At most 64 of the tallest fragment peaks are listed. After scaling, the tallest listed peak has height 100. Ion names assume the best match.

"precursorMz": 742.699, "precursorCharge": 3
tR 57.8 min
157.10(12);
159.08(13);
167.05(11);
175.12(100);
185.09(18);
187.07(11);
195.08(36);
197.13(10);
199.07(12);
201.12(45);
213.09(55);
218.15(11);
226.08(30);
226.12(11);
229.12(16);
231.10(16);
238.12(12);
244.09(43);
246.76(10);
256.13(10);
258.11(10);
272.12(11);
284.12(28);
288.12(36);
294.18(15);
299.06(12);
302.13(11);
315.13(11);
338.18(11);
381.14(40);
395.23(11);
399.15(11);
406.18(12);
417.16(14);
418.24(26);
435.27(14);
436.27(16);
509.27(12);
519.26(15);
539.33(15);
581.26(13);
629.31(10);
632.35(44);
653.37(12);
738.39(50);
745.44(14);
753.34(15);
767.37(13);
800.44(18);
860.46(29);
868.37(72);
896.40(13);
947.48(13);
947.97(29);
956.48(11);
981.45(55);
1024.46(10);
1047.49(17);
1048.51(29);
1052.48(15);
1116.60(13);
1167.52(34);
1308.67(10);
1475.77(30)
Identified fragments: 175.12 y1 +R, 406.18 y3 +AC(cam), 519.26 y4 +I, 632.35 y5 +L, 745.44 y6 +I, 860.46 y7 +D, 1475.77 y12, 738.39 y12^2+, 947.48 y16^2+, 244.09 b3-H2O, 315.13 b4-H2O
Proposed peptide: SSSASTTEPDFQKDILIAC(cam)R
How sure: probable
Modifications: carbamidomethylation on C19
Chemical formula: C93H152N26O35S
Calculated mass: 2225.0634 Da
Explained intensity: 26%
Backbone bonds with an ion: 8 of 19
Protein: Leucine-rich PPR motif-containing protein, mitochondrial (LRPPRC, P42704)
Taxon: Homo sapiens
Precursor neutral mass: 2225.075 Da
Termini: one end was not made by the enzyme

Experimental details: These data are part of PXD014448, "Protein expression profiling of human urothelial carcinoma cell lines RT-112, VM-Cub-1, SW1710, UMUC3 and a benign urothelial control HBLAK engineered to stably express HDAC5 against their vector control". The sample analysed here came from Homo sapiens. Sample conditions: strain: RT-112; material: cultured cells; genotype: HDAC5 overexpression (lentiviral); health: urothelial carcinoma; medium: DMEM GlutaMAX with 10% fetal calf serum. Proteolysis was carried out with trypsin. For these measurements the instrument was Q Exactive and fragmentation was done by HCD.